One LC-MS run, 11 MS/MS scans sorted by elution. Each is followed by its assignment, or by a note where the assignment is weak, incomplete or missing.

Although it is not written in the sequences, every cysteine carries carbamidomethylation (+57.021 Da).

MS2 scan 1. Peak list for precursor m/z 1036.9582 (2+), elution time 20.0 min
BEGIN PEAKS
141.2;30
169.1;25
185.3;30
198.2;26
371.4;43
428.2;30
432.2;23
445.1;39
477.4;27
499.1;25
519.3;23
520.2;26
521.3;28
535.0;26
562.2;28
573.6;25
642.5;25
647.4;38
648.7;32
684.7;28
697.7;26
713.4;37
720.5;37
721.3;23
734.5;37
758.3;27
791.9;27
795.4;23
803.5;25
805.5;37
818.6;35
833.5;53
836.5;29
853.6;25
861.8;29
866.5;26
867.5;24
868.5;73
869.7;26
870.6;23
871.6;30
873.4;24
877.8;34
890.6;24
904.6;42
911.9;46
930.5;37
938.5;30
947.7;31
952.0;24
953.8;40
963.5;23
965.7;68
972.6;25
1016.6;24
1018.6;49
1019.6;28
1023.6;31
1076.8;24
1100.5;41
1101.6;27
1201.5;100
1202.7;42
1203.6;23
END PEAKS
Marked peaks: none made
Candidates: not identified
Observed mass: 2071.902 Da

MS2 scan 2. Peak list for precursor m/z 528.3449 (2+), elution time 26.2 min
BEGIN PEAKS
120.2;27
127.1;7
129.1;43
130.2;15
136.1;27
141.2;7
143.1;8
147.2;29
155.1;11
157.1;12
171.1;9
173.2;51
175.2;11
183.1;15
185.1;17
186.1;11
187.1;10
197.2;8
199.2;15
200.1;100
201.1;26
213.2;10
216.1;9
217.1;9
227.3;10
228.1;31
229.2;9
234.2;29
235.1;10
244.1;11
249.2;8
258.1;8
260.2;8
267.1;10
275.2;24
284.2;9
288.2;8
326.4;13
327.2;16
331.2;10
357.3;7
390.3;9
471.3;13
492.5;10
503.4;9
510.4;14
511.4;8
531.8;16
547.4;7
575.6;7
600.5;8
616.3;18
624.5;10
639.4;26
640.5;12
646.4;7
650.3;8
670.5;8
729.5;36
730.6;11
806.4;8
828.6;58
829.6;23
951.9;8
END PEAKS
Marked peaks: 200.1 (a2) | 828.6 (y7) | 129.1 (y1-H2O) | 729.5 (y6) | 228.1 (b2) | 147.2 (y1) | 275.2 (y2) | 829.6 (y7 M+1) | 616.3 (y5) | 327.2 (b3) | 730.6 (y6 M+1) | 390.3 (y3) | 503.4 (y4) | 258.1 (y2-NH3)
Candidates: {"NIVILLDKK": "99%"}
Calculated mass: 1054.6750 Da; Precursor error: +0.2 ppm; Observed mass: 1054.675 Da

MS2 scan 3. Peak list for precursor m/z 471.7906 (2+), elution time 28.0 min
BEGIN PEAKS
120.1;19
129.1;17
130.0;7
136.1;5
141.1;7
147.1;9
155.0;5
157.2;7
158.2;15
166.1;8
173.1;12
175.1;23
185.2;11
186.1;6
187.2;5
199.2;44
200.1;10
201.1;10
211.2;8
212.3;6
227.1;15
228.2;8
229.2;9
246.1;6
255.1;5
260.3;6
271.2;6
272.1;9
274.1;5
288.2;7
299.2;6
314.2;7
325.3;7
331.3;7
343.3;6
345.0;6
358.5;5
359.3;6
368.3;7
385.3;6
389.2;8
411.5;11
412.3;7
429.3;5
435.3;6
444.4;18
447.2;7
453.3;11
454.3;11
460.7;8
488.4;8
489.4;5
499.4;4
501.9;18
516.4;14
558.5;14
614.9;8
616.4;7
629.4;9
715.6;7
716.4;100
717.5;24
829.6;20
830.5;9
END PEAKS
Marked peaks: 716.4 (y6) | 199.2 (a2) | 717.5 (y6 M+1) | 175.1 (y1) | 829.6 (y7) | 227.1 (b2) | 158.2 (y1-NH3) | 516.4 (y4) | 629.4 (y5) | 830.5 (y7 M+1) | 288.2 (y2) | 157.2 (y1-H2O) | 314.2 (b3) | 385.3 (y3-NH3) | 271.2 (y2-NH3) | 499.4 (y4-NH3)
Candidates: {"ILSINNIR": "95%"}
Calculated mass: 941.5658 Da; Precursor error: +0.9 ppm; Observed mass: 941.567 Da

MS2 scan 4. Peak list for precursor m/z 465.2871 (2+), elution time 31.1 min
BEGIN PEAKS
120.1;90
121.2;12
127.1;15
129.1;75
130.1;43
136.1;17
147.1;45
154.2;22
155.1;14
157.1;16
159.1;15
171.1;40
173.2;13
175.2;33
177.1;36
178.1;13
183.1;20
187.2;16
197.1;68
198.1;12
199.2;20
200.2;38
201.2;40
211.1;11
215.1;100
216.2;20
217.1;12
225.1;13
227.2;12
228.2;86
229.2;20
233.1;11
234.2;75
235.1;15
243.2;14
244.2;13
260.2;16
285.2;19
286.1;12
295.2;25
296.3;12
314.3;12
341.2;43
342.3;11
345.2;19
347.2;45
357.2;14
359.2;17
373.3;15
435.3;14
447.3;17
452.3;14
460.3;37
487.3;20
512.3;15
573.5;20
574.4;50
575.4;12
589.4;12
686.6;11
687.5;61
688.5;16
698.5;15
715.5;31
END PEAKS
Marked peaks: 215.1 (a2) | 234.2 (y2) | 129.1 (y1-H2O) | 687.5 (y6) | 574.4 (y5) | 147.1 (y1) | 347.2 (y3) | 460.3 (y4) | 688.5 (y6 M+1) | 243.2 (b2) | 452.3 (b4-H2O) | 225.1 (b2-H2O) | 575.4 (y5 M+1)
Candidates: {"EILNIISK": "98%"}
Calculated mass: 928.5593 Da; Precursor error: +0.3 ppm; Observed mass: 928.560 Da

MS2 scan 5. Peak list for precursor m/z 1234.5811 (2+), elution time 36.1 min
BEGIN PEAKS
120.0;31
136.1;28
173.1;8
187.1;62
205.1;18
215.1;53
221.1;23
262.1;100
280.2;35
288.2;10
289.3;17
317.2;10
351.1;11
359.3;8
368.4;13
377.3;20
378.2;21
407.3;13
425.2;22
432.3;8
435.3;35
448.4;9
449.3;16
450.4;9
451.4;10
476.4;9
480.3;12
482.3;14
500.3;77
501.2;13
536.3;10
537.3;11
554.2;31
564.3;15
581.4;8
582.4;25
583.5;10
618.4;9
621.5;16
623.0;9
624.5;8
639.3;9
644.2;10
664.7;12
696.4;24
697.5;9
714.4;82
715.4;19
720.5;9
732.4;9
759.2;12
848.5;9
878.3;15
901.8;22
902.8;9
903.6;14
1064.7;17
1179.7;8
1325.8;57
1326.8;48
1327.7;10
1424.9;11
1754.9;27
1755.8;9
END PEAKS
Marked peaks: none made
Candidates: no reliable match
Observed mass: 2467.148 Da

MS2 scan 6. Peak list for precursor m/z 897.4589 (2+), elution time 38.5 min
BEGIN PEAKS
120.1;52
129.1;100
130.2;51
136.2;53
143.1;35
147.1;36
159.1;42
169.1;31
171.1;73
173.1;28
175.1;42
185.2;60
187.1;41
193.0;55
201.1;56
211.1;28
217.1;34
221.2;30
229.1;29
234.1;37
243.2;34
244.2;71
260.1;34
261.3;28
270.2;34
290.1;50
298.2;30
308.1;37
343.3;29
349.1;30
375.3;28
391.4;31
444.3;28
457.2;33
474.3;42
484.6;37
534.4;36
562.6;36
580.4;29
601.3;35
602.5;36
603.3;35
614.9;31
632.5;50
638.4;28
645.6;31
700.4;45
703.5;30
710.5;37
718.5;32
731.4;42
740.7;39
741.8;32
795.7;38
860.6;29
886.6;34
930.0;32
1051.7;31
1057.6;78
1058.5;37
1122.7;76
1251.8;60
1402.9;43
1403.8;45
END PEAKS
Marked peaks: none made
Candidates: no confident match
Observed mass: 1792.903 Da

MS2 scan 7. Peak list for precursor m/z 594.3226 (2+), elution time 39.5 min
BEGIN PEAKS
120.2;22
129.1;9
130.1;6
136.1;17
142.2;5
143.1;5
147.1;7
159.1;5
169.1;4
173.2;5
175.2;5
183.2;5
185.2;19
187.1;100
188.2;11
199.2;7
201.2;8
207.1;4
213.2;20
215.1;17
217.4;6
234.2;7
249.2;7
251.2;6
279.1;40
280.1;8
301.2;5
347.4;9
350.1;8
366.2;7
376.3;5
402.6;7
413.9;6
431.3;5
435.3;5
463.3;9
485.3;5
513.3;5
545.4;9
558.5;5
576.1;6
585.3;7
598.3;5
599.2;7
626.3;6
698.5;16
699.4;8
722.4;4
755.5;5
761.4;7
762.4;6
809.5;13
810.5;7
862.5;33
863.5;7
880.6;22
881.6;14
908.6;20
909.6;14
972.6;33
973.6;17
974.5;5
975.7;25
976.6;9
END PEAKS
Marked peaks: none made
Candidates: none found
Observed mass: 1186.631 Da

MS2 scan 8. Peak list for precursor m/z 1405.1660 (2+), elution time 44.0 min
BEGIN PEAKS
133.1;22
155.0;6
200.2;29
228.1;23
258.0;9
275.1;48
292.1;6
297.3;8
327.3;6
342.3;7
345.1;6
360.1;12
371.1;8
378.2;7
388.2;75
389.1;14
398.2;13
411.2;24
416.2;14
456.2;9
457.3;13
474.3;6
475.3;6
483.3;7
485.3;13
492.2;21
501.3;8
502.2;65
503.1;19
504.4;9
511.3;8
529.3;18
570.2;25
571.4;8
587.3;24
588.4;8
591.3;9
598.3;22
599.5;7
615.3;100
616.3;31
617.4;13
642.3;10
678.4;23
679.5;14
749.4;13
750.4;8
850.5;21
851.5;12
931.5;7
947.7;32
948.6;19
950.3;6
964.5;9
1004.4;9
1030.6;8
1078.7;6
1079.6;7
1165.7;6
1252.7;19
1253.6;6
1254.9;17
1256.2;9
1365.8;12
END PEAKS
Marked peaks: 615.3 (y5) | 502.2 (y4) | 616.3 (y5 M+1) | 598.3 (y5-NH3) | 503.1 (y4 M+1) | 485.3 (y4-NH3) | 360.1 (b3-H2O) | 258.0 (y2-H2O) | 371.1 (y3-H2O) | 1030.6 (y8-NH3) | 378.2 (b3) | 599.5 (y5-NH3 M+1)
Candidates: {"[Acetyl]-M[Oxidation]STYFISDIHGCYEEFRILLEK": "25%"}
Observed mass: 2808.317 Da

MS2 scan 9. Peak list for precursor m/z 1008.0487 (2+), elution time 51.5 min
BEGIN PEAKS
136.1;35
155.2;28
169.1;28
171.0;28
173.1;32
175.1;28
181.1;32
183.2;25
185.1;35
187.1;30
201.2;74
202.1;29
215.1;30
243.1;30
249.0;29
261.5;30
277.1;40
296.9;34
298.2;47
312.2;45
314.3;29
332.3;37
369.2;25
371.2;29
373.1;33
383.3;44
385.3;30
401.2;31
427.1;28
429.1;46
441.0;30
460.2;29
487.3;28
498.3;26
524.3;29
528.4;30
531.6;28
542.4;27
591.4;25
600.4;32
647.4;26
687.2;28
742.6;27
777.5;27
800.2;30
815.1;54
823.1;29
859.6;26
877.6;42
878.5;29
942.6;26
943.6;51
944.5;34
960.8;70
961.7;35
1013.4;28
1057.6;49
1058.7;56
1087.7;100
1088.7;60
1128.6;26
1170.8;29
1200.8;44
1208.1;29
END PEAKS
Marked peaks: none made
Candidates: none found
Observed mass: 2014.083 Da

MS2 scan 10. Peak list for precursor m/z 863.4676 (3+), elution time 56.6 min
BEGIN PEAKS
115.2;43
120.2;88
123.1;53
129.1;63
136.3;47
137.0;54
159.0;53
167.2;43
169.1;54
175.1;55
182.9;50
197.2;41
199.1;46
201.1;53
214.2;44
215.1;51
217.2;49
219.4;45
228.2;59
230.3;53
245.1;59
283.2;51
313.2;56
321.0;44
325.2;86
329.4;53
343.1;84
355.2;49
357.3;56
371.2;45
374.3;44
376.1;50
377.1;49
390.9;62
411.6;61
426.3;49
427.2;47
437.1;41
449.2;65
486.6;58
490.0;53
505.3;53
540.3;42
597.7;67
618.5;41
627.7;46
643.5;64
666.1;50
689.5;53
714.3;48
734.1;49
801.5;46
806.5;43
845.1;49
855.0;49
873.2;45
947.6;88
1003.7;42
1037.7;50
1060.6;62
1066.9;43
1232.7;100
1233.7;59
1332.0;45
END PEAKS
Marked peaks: none made
Candidates: no peptide assigned
Observed mass: 2587.381 Da

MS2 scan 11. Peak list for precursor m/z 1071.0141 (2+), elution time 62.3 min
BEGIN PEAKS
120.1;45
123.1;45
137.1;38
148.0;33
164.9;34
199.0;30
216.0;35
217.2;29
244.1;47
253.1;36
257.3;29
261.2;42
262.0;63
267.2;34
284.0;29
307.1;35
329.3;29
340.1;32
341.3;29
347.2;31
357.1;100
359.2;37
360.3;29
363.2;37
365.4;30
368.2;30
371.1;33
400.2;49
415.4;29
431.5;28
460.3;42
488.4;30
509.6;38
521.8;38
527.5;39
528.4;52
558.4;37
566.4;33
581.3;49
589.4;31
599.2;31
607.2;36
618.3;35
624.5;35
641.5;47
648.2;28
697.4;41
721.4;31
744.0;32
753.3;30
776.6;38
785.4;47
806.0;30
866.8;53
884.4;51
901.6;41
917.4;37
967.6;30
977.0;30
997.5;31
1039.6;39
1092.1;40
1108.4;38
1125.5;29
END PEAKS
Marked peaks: 262.0 (b2) | 884.4 (b7) | 120.1 (immonium F) | 460.3 (b4) | 261.2 (y2) | 363.2 (b3) | 607.2 (b5) | 148.0 (y1) | 997.5 (b8) | 589.4 (b5-H2O) | 721.4 (b6) | 1125.5 (b10)
Candidates: {"NM[Oxidation]TPFNYIGAASQIINEIE": "98%"}
Calculated mass: 2140.0147 Da; Precursor error: -0.5 ppm; Observed mass: 2140.014 Da

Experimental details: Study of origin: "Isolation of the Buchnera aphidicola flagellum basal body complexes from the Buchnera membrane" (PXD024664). Sample from Buchnera aphidicola str. APS (Acyrthosiphon pisum). Sample conditions: strain: APS (symbiont of Acyrthosiphon pisum); material: Buchnera cells isolated from pea aphids; host: Acyrthosiphon pisum line LSR1, 4th instar. Proteolysis: trypsin. Data acquired on Orbitrap Fusion. Fragment m/z values are accurate only to about 0.5.